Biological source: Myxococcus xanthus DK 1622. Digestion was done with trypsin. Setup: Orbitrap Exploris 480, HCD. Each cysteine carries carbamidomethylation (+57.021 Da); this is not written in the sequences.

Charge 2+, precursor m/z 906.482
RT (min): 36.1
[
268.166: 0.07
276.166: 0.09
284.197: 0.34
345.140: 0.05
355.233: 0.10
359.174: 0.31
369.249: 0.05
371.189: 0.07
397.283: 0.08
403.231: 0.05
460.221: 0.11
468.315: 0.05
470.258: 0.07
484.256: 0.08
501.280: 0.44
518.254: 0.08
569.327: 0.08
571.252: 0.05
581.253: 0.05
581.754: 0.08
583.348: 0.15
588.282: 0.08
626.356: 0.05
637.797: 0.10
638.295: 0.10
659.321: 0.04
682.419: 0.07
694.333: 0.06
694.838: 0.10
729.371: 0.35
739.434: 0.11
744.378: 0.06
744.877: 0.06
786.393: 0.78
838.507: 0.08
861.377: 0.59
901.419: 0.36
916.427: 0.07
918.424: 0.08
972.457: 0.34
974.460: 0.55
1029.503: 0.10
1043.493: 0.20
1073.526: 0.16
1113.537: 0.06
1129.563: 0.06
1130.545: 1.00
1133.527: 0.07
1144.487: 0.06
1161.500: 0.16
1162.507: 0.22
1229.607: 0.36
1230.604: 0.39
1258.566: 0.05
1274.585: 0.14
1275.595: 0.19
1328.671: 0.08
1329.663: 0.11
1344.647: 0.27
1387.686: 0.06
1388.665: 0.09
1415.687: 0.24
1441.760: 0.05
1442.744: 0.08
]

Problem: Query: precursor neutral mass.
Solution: 1810.949 Da, which is the difference m/z − 1.00728 multiplied by 2.

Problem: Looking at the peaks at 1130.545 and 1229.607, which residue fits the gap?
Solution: Delta = 99.062; match: valine (V) (residue mass 99.068).

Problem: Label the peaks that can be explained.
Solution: 403.231 [y3]; 518.254 [y4]; 861.377 [y7]; 974.460 [y8]; 1073.526 [y9]; 1130.545 [y10]; 1229.607 [y11]; 1344.647 [y12]; 1415.687 [y13]; 284.197 [b3]; 397.283 [b4]; 468.315 [b5]; 583.348 [b6]; 682.419 [b7]; 739.434 [b8]; 838.507 [b9]; 1113.537 [y10-NH3]; 369.249 [int LALA]; 1230.604 [y11 13C]

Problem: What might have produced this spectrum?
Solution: {"VLALADVGVLPMDDVER": 0.99}